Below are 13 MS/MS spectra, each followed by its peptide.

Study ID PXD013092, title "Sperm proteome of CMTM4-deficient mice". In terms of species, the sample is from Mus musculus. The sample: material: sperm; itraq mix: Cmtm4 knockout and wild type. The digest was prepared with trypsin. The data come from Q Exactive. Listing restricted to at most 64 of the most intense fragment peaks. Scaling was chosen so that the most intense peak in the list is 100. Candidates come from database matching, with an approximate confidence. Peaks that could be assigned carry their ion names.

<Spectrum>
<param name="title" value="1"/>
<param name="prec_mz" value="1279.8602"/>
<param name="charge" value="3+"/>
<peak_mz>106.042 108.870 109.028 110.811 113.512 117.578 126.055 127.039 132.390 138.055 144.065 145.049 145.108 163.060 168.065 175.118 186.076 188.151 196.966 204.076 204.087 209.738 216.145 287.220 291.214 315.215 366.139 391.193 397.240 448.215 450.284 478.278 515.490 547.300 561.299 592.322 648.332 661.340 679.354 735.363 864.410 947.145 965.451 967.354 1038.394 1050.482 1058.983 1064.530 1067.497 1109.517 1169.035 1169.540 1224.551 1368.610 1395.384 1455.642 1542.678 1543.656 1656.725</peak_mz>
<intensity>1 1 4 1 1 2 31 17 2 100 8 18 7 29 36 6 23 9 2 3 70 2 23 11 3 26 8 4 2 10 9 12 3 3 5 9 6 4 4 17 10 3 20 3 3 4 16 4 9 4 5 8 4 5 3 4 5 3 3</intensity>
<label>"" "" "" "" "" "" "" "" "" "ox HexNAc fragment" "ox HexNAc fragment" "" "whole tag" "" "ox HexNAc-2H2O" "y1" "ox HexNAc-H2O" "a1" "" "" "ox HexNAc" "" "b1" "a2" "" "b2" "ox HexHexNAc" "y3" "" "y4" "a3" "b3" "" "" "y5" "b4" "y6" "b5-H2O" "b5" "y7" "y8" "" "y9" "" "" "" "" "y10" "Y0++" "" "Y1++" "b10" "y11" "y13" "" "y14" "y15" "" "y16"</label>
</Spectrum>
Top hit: [iTRAQ4plex]-AVYN[Glycan:HexNAc2Hex8]SSGSC[Carbamidomethyl]VTESSLGSER via the M+1 peak, very likely, 90%
Bond coverage: 16 of 18 | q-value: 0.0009 | From protein: Epididymal-specific lipocalin-8 (Lcn8, Q924P3) | Measured neutral mass: 3836.559 Da (M+1 peak) | Order not shown by the fragments: G7-S8, S17-E18

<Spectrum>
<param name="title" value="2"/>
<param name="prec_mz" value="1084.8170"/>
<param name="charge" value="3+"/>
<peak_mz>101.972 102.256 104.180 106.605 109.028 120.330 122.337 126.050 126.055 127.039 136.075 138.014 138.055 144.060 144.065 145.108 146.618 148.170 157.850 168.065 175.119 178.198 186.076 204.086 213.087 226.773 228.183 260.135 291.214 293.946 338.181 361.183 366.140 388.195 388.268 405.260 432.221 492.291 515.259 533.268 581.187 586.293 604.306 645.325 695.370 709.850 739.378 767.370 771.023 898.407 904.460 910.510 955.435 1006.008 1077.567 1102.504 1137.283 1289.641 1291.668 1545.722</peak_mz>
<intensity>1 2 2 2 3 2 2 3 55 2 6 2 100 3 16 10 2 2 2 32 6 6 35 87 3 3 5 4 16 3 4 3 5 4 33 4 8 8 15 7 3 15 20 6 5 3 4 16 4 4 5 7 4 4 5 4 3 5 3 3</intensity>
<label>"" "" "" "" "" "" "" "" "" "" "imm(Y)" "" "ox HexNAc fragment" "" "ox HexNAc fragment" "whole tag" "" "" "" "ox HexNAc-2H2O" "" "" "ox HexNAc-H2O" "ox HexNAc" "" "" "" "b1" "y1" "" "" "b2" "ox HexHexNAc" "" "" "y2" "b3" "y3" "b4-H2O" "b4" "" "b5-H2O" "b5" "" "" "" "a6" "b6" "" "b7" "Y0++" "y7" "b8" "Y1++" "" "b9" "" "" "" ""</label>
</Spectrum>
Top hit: [iTRAQ4plex]-DTATAYMGFTISNK[iTRAQ4plex], glycosylated (about 1445 Da of glycan, composition uncertain), very likely, 90%
Measured neutral mass: 3251.429 Da

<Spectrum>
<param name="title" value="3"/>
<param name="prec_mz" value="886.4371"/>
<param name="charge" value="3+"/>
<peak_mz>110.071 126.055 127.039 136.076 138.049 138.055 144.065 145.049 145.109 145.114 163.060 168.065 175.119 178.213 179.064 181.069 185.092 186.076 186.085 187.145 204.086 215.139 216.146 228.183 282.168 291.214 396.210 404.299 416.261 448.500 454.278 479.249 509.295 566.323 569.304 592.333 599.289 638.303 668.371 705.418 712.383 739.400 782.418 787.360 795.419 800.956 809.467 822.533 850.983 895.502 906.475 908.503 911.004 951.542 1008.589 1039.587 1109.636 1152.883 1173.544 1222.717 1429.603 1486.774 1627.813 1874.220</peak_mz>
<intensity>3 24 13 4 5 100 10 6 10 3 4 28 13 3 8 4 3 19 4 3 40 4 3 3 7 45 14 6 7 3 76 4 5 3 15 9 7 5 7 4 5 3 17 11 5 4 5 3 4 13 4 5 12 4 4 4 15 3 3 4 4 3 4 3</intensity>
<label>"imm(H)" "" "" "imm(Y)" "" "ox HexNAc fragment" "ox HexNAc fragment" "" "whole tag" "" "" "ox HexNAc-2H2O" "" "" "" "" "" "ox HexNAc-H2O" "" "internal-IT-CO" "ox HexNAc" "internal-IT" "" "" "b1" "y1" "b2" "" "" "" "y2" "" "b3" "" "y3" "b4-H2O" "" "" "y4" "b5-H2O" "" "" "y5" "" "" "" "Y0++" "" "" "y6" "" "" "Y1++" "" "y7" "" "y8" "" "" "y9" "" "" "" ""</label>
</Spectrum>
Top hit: [iTRAQ4plex]-HNITIINVDYK[iTRAQ4plex], glycosylated (about 1038 Da of glycan, composition uncertain), taking the precursor as the M+1 isotope peak, very likely, 90%
Measured neutral mass: 2656.289 Da

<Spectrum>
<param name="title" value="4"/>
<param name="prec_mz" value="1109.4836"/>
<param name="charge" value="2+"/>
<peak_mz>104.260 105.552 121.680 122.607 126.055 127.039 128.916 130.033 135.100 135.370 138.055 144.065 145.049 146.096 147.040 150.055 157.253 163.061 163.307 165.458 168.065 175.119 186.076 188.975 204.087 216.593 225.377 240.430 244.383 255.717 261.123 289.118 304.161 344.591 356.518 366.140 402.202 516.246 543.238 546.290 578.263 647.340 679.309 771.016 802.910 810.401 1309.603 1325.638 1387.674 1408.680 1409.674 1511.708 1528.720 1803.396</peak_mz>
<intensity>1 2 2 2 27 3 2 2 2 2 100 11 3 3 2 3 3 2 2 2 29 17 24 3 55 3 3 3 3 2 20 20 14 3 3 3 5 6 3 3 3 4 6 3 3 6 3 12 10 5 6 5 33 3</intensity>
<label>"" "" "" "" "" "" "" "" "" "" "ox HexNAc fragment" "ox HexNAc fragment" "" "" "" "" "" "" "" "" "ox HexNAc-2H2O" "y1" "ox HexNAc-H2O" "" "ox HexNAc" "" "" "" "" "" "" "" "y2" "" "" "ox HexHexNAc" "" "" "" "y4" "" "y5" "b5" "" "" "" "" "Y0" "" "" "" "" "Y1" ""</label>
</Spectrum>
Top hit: [iTRAQ4plex]-DSFN[Glycan:HexNAc2Hex3]ATLEER, very likely, 90%
Bond coverage: 4 of 9 | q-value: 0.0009 | Measured neutral mass: 2216.953 Da | Order not shown by the fragments: D1-A5, L7-E8

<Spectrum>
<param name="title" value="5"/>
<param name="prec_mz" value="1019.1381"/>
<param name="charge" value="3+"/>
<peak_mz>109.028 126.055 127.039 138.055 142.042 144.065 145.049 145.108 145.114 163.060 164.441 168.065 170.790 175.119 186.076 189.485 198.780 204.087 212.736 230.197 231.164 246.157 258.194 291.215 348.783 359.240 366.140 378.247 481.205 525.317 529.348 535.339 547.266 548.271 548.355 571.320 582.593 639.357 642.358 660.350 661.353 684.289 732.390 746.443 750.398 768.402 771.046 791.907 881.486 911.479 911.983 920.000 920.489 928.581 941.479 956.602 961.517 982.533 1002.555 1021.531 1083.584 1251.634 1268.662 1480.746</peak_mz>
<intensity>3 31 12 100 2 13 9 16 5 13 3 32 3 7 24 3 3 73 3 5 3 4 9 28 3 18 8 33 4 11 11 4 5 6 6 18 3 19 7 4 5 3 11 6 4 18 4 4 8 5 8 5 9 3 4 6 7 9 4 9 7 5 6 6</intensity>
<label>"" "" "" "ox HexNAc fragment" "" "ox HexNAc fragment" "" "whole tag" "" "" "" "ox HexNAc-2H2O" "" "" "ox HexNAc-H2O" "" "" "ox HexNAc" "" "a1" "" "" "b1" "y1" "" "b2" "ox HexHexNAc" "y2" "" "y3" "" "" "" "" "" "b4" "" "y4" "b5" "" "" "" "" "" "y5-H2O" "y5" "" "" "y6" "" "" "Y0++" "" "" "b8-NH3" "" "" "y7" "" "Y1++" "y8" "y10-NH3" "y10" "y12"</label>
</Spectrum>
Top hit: [iTRAQ4plex]-ITPDANTTLENFSK[iTRAQ4plex] + an N-glycan of composition HexNAc2Hex5 (+1216.423 Da) (site open), very likely, 90%
Measured neutral mass: 3054.392 Da

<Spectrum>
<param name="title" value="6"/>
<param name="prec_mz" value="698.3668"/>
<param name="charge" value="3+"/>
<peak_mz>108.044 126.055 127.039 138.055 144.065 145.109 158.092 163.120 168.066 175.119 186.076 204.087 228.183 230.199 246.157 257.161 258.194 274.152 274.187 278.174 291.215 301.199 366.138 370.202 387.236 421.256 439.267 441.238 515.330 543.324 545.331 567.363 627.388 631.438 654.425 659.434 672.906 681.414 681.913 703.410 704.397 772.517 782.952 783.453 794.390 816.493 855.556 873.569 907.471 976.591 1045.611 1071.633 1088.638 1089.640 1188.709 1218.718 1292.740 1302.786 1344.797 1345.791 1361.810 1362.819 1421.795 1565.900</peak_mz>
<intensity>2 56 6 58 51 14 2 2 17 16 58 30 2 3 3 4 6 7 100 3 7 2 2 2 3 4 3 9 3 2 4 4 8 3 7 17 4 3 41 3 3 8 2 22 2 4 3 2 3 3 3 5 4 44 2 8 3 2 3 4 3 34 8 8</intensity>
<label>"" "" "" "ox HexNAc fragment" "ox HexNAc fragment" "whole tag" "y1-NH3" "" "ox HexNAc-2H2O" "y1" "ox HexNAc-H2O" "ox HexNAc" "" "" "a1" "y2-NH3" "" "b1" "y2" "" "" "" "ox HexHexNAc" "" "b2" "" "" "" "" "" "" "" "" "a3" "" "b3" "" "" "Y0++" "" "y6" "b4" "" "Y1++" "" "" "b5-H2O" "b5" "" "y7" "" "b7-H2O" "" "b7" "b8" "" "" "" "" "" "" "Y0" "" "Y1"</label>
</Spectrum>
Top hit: [iTRAQ4plex]-EIK[iTRAQ4plex]LTTDVR + O-linked sugar of composition HexNAc2Hex2 (+730.264 Da) (site open), very likely, 90%
Measured neutral mass: 2092.079 Da

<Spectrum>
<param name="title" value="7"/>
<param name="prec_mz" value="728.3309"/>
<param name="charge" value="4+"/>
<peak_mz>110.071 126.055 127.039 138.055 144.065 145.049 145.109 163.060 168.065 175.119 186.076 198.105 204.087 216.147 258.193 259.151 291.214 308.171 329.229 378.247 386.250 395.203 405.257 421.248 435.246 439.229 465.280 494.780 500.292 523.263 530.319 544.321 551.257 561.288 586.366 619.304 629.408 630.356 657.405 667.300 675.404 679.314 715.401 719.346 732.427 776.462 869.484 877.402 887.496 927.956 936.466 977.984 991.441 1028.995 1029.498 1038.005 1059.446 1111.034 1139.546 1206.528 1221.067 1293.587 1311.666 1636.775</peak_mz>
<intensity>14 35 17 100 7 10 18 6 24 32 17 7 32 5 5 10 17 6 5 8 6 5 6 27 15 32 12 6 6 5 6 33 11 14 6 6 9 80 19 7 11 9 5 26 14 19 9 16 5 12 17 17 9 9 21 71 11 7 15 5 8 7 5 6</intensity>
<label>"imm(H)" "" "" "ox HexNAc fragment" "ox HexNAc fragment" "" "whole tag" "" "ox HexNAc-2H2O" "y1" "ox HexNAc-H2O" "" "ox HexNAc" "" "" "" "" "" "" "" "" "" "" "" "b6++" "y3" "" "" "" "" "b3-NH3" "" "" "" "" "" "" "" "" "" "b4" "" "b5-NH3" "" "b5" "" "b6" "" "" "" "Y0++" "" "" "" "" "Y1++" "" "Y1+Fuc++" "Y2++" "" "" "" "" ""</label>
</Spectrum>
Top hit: [iTRAQ4plex]-RFVQGHFSTN[Glycan:HexNAc2Hex3Fuc1]DTYR, very likely, 90%
Bond coverage: 5 of 13 | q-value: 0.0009 | From protein: Patched domain-containing protein 3 (Ptchd3, Q0EEE2) | Measured neutral mass: 2909.294 Da | Order not shown by the fragments: R1-Q4, F7-D11, T12-Y13

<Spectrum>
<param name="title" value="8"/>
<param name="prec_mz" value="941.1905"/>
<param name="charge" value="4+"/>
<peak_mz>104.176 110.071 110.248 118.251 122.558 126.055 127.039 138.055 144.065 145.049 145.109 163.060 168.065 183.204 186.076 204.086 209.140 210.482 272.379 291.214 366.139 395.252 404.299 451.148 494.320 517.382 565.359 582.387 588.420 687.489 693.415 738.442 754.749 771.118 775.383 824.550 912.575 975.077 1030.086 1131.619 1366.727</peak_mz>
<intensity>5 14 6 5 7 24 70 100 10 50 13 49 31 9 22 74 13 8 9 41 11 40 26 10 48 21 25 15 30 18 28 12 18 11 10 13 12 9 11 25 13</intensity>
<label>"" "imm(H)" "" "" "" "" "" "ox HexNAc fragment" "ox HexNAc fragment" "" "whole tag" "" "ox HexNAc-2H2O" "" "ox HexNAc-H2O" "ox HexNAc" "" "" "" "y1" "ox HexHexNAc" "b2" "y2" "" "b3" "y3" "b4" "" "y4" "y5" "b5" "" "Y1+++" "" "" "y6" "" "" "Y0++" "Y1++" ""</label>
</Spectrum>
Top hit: [iTRAQ4plex]-LHVAQPEN[Glycan:HexNAc2Hex8]DSHVALLK[iTRAQ4plex], very likely, 90%
Bond coverage: 10 of 15 | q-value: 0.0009 | From protein: GPI inositol-deacylase (Pgap1, Q3UUQ7) | Measured neutral mass: 3760.733 Da | Order not shown by the fragments: L1-H2, P6-S10

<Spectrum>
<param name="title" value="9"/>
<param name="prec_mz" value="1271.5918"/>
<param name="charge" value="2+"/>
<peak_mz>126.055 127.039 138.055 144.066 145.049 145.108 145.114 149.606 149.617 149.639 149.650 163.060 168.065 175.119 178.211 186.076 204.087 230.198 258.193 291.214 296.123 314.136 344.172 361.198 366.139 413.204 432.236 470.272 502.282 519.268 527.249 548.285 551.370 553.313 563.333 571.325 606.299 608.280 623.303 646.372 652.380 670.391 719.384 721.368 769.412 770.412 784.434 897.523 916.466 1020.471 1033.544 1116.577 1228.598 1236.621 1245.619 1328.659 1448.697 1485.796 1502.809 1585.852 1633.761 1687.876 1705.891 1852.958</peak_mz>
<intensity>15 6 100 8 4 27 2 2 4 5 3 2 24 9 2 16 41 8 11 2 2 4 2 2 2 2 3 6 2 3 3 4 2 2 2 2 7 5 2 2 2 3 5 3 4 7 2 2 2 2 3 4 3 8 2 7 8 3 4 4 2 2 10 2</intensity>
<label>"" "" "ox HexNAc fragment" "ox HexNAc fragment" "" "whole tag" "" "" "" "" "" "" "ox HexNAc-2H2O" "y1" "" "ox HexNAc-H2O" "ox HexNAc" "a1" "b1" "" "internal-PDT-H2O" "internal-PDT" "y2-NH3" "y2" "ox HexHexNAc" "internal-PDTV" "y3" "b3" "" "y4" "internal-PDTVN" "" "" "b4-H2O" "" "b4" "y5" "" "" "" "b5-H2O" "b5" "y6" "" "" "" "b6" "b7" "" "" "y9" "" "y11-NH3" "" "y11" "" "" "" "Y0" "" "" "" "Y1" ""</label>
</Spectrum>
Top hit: [iTRAQ4plex]-IPDTVNLSSAWR with an N-glycan of about 1038 Da, composition not settled, taking the precursor as the M+1 isotope peak, very likely, 90%
Measured neutral mass: 2541.169 Da

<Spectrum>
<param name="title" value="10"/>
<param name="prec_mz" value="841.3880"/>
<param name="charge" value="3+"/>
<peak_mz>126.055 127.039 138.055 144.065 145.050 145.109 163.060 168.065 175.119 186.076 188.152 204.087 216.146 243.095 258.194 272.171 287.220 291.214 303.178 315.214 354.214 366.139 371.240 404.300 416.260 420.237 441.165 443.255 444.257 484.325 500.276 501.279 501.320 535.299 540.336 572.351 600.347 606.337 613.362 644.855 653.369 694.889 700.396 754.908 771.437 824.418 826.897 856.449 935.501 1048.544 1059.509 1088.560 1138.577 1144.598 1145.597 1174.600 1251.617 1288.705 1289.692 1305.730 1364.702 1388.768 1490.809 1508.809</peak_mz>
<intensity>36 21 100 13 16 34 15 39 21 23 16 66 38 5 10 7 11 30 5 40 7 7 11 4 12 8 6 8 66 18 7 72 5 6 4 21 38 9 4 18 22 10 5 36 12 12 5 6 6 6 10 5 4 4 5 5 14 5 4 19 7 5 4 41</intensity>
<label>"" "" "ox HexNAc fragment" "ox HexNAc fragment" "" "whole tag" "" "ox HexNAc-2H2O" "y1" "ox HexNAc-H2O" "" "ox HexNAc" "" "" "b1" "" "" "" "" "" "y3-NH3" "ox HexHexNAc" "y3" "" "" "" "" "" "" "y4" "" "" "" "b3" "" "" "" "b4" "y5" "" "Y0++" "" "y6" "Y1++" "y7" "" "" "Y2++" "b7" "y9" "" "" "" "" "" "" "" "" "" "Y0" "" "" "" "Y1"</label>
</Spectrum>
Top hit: [iTRAQ4plex]-IYN[Glycan:HexNAc2Hex5]ASELPVR, very likely, 90%
Bond coverage: 7 of 9 | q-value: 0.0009 | From protein: GPI-anchor transamidase component PIGS (Pigs, Q6PD26) | Measured neutral mass: 2521.142 Da | Order not shown by the fragments: Y2-N3, P8-V9

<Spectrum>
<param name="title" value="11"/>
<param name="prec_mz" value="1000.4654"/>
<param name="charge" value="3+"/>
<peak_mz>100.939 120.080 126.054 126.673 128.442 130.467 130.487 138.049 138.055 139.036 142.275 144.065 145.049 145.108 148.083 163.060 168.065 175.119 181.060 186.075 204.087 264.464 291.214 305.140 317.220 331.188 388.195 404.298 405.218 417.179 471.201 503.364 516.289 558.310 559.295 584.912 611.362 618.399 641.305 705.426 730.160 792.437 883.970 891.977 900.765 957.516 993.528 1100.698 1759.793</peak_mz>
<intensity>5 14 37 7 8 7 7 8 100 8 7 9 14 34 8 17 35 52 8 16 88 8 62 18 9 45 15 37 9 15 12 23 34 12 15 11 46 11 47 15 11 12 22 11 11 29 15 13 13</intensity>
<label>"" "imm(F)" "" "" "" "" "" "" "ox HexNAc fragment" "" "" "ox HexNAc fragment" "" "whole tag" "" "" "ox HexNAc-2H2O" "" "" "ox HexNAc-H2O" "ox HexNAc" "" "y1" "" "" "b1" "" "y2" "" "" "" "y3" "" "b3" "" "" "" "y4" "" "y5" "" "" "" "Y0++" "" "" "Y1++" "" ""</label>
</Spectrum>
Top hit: [iTRAQ4plex]-WIN[Glycan:HexNAc2Hex5]GTTFNSDVLK[iTRAQ4plex], very likely, 90%
Bond coverage: 7 of 12 | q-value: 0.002 | Measured neutral mass: 2998.374 Da | Order not shown by the fragments: I2-N3, G4-N8

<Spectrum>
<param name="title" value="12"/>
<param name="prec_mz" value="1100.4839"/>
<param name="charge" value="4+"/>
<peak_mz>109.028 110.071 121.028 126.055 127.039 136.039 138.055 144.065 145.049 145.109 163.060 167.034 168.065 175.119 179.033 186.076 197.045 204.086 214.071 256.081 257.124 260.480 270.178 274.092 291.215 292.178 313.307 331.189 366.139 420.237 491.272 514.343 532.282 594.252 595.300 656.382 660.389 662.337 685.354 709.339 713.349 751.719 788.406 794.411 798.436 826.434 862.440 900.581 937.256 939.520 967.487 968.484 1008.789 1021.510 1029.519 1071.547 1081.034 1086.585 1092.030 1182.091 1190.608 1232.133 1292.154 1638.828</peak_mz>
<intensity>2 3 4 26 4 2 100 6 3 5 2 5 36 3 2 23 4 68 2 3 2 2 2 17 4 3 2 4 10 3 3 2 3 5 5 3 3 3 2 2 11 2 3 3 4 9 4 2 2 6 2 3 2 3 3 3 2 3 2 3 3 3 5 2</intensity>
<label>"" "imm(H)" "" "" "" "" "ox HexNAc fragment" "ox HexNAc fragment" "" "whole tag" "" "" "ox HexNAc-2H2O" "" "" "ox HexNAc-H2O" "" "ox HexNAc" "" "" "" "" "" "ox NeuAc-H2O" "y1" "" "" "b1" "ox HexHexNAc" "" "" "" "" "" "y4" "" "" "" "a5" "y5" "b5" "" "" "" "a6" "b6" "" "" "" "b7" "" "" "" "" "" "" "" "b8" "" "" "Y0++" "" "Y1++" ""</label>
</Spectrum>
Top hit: [iTRAQ4plex]-WGPNNIIFFTTHVNGSC[Carbamidomethyl]K[iTRAQ4plex] with an N-glycan of about 2019 Da, composition not settled, very likely, 90%
Measured neutral mass: 4397.906 Da

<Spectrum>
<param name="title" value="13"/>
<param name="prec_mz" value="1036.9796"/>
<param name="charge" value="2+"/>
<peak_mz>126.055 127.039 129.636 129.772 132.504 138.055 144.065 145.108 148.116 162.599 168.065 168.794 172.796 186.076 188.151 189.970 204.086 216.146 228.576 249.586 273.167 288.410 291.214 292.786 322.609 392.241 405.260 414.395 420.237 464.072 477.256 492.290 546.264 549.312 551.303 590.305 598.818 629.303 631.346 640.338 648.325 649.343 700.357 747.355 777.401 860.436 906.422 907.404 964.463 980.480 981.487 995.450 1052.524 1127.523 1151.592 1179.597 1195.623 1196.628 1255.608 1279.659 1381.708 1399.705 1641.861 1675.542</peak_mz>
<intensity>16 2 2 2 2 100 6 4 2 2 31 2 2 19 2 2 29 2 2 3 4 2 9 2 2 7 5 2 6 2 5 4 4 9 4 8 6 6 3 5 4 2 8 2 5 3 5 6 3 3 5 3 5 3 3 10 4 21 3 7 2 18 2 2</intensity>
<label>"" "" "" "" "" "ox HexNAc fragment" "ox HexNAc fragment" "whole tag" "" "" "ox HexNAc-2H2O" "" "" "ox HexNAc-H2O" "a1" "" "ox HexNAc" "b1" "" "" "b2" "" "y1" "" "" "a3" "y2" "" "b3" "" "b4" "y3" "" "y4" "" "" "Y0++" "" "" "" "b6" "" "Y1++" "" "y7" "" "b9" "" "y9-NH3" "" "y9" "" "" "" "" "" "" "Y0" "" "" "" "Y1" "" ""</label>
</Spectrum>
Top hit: [iTRAQ4plex]-AGFGGNGSNK[iTRAQ4plex] carrying about 876 Da of N-glycan of unsettled composition, very likely, 90%
Measured neutral mass: 2071.945 Da